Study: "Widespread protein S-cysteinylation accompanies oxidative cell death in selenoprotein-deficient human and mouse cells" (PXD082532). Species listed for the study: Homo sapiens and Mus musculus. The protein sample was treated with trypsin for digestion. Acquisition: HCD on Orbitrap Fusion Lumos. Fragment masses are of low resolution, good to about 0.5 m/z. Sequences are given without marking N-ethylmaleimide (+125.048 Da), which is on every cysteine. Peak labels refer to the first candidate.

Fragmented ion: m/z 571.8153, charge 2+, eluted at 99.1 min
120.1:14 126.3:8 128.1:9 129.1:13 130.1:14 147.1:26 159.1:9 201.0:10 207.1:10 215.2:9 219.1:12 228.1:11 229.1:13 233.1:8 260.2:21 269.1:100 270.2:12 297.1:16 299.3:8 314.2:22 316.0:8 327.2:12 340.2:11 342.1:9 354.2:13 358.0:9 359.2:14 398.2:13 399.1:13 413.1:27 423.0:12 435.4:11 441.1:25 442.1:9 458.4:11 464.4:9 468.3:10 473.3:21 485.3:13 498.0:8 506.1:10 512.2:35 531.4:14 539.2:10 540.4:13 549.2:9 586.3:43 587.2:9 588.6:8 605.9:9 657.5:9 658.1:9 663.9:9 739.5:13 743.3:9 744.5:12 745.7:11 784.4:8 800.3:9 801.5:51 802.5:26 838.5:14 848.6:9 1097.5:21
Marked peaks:
  129.1 y1-H2O
  130.1 y1-NH3
  147.1 y1
  201.0 a1
  260.2 y2
  314.2 a2
  342.1 b2
  359.2 y3
  399.1 b3
  473.3 y4
  539.2 b5-H2O
  586.3 y5
  587.2 y5 13C
  657.5 y6
  744.5 y7
  801.5 y8
  802.5 y8 13C
Match: CLGSALNVIK
Assignment confidence: 99%
Alternatives: none
Formula: C50H87N13O15S; Calculated mass: 1141.6165 Da; Mass error: -0.4 ppm; Share of listed intensity explained: 33%; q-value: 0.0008; Protein: Synergin gamma (SYNRG, Q9UMZ2); Location: 1134-1143